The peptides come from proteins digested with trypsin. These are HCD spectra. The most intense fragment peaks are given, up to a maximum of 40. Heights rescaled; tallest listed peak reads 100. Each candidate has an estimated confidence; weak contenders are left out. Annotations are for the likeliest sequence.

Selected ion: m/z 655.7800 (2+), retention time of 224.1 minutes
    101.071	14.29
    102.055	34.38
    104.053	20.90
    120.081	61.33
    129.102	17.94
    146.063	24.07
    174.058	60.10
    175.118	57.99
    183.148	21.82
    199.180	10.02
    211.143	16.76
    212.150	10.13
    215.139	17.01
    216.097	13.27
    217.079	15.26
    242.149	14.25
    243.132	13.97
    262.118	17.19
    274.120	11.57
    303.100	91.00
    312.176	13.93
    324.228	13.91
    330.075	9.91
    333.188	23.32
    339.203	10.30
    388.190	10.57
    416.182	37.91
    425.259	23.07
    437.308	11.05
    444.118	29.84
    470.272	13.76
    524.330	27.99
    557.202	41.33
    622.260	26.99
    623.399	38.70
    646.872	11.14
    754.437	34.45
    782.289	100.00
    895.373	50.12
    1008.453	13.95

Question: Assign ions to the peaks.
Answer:
- y1 +R, 175.118
- y3 +GT, 333.188
- y5 +C[Carbamidomethyl]E, 622.260
- y6 +C[Carbamidomethyl], 782.289
- y7 +L, 895.373
- y8 +L, 1008.453
- b1 +[Acetyl]-M, 174.058
- b2 +E, 303.100
- b3 +L, 416.182
- a1, 146.063
- a3, 388.190
- int(EL-CO), 215.139
- int(EL), 243.132
- int(LC[Carbamidomethyl]), 274.120
- immonium E, 102.055
- immonium M, 104.053

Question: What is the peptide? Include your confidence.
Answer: [Acetyl]-MELLC[Carbamidomethyl]C[Carbamidomethyl]EGTR (0.99)

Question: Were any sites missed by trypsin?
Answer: No missed sites.

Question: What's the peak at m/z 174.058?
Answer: The identity of the m/z 174.058 peak is b1: the first residue (M), charge 1+.

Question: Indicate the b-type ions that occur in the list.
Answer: b1, b2 and b3.

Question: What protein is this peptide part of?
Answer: G1/S-specific cyclin-D3 (CCND3, P30281), residues 1 to 10.